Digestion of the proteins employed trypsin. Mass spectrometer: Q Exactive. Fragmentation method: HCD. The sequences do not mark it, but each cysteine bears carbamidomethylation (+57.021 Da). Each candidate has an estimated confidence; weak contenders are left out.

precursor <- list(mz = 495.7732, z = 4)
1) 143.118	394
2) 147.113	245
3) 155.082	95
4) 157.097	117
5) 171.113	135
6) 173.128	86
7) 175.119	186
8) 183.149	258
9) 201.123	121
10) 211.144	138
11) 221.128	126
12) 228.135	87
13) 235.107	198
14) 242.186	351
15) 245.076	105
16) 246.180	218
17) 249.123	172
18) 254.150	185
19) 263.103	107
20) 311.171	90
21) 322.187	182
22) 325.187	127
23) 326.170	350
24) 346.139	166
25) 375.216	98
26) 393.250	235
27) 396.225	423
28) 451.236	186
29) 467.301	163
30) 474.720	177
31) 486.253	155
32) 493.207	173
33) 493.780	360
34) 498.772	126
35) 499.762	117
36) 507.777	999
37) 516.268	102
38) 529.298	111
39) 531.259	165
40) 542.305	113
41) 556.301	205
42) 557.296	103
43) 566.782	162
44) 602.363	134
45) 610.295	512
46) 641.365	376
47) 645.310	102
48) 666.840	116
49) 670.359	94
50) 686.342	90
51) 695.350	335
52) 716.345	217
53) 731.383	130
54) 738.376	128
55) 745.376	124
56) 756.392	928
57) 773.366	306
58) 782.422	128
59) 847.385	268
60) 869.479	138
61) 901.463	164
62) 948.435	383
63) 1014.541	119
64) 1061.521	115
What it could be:
1. LKTDGKEELPLDFTFVK, firm
Chemical formula: C92H146N20O28; Calculated monoisotopic mass: 1979.0615 Da; Mass error: +1.1 ppm; Intensity explained: 37%; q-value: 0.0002
Ions assigned: 147.113: y1, 246.180: y2, 393.250: y3, 641.365: y5, 756.392: y6, 869.479: y7, 242.186: b2, 901.463: b8, 451.236: b8^2+, 1014.541: b9, 507.777: b9^2+, 556.301: b10^2+, 670.359: b12^2+, 738.376: y6-H2O, 498.772: b9-H2O^2+, 326.170: internal PLD